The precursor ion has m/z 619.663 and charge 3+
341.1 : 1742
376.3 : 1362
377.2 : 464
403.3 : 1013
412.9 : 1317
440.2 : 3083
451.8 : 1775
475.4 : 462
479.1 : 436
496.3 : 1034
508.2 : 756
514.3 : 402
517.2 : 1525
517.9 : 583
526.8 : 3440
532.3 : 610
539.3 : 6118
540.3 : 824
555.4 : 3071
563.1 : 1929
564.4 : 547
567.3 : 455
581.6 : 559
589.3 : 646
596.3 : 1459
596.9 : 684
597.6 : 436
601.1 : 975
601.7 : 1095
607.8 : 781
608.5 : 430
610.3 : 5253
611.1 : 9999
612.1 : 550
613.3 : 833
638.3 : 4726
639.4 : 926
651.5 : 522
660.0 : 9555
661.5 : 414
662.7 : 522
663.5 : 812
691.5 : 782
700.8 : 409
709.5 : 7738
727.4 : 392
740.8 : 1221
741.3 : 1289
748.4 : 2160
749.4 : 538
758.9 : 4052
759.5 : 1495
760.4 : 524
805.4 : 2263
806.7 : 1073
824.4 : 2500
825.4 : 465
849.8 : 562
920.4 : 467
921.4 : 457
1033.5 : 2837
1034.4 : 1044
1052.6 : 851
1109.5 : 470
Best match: (+229.16)-YAVGQGPMWVVVNAH (confidence 99%)
PTMs: a TMT 6/10/11-plex tag on the N-terminus; Molecular formula: C83[13C]4H130N21[15N]O21S; Calculated mass: 1855.9606 Da; Bonds covered: 8 of 14; From protein: 6-phosphogluconolactonase (pgl, Q8X926); Residues: 317-331; Measured neutral mass: 1855.967 Da
Peaks accounted for: 341.1 [y3+], 440.2 [y4+], 539.3 [y5+], 638.3 [y6+], 824.4 [y7+], 412.9 [y7++], 1052.6 [y9+], 526.8 [y9++], 1109.5 [y10+], 555.4 [y10++], 748.4 [b5+], 805.4 [b6+], 403.3 [b6++], 451.8 [b7++], 1033.5 [b8+], 517.2 [b8++], 610.3 [b9++], 660.0 [b10++], 709.5 [b11++], 758.9 [b12++], 540.3 [y5+ M+1], 639.4 [y6+ M+1], 749.4 [b5+ M+1], 825.4 [y7+ M+1], 1034.4 [b8+ M+1]

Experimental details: Sample species: Escherichia coli. Conditions of this sample: strain: DH5-alpha; material: cell lysate digest; medium: LB broth. Digest: trypsin. Acquisition: CID on Orbitrap Fusion. Fragment m/z values are accurate only to about 0.5.